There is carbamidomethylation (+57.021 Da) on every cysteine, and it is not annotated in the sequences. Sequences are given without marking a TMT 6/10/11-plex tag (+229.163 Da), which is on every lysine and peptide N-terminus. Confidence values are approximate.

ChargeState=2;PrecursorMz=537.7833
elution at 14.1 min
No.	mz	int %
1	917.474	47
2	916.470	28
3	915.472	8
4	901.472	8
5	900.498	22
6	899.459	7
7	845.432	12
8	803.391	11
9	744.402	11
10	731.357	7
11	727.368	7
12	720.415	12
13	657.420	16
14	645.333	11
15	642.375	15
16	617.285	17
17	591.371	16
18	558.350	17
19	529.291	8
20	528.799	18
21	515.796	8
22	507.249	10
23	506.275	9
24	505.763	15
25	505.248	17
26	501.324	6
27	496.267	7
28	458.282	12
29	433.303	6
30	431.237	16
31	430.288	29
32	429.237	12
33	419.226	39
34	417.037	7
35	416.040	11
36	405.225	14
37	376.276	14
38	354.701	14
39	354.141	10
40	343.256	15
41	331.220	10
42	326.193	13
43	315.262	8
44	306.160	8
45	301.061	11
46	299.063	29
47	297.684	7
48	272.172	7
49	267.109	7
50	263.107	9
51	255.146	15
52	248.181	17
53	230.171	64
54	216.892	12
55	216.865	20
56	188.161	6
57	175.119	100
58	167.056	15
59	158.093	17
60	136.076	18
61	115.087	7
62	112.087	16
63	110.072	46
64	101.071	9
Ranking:
1. IDCGQPR (90%)
PTMs: only the fixed ones; Molecular formula: C41[13C]4H76N13[15N]O14S; Calculated monoisotopic mass: 1073.5491 Da; Mass error: +2.8 ppm; Matched intensity: 31%; Cleavages seen: 4 of 6; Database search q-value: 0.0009; Source protein: Histone-lysine N-methyltransferase SETMAR (Setmar, Q5I0M0); Organism: Rattus norvegicus; Neutral mass: 1073.552 Da; Order not shown by the fragments: C3-Q5
Annotated peaks: 175.119 = y1; 230.171 = intact tag; 430.288 = a2; 158.093 = y1-NH3; 617.285 = y5; 112.087 = imm. R-NH3; 255.146 = y2-NH3; 343.256 = b1; 458.282 = b2; 803.391 = b5; 101.071 = imm. Q; 315.262 = a1; 272.172 = y2
Probably mixed in: TVAGVQDR/2 at m/z 537.81, with 501.324 = b3; 558.350 = b4; 645.333 = y6; 744.402 = y7; 900.498 = b7

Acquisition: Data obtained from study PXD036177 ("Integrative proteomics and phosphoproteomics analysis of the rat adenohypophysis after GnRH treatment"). The sample derives from Rattus norvegicus. Adenohypophysis lysed in 8 M urea, reduced, alkylated, trypsin digested, TMT labelled, high-pH reverse-phase fractionated, IMAC phosphopeptide enrichment; EASY-nLC 1200 nanoLC coupled to Q Exactive HF-X, DDA, MaxQuant. Recorded for this sample: material: adenohypophysis; multiplexed conditions: negative control and GnRH (gonadorelin) treated. Cleavage enzyme: trypsin. Fragmented by HCD.